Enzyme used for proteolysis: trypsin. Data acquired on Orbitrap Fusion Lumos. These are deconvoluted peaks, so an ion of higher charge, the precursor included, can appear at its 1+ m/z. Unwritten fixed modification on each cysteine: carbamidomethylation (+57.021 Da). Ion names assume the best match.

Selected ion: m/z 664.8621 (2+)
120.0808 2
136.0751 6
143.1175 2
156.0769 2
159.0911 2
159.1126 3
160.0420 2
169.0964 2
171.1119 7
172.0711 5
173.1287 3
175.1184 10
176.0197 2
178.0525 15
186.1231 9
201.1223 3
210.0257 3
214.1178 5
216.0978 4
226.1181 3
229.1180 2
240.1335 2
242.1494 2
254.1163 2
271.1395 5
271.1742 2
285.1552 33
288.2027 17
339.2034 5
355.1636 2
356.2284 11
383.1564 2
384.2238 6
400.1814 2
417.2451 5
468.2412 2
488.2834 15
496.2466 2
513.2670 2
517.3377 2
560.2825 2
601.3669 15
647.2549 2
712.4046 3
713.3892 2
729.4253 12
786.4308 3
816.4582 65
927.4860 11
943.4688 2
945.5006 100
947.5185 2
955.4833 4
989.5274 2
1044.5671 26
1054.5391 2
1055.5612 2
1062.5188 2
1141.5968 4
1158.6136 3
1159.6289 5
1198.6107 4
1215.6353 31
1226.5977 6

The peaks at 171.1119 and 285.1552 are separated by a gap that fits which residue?
gap=114.0433; residue=asparagine (N); residue mass=114.0429

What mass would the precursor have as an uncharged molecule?
Neutral mass = 2 × (m/z − 1.00728) = 1327.710 Da.

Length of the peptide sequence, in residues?
Its length is 12 residues.

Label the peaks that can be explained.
[(175.12, "y1"), (288.20, "y2"), (417.25, "y3"), (488.28, "y4"), (601.37, "y5"), (729.43, "y6"), (816.46, "y7"), (945.50, "y8"), (1044.57, "y9"), (1158.61, "y10"), (1215.64, "y11"), (171.11, "b2"), (285.16, "b3"), (384.22, "b4"), (513.27, "b5"), (271.17, "y2-NH3"), (712.40, "y6-NH3"), (927.49, "y8-H2O"), (1198.61, "y11-NH3"), (143.12, "a2"), (356.23, "a4"), (172.07, "int(GN)"), (186.12, "int(NV-CO)"), (201.12, "int(VE-CO)"), (214.12, "int(NV)"), (216.10, "int(SQ)"), (229.12, "int(VE)"), (242.15, "int(QL)"), (271.14, "int(GNV)"), (400.18, "int(GNVE)")]

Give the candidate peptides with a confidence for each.
IGNVESQLAEIR
Posterior probability: 99%

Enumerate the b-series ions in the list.
b2, b3, b4 and b5.

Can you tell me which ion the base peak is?
You are looking at y8 at m/z 945.5006, which corresponds to the last 8 residues (ESQLAEIR), charge 1+.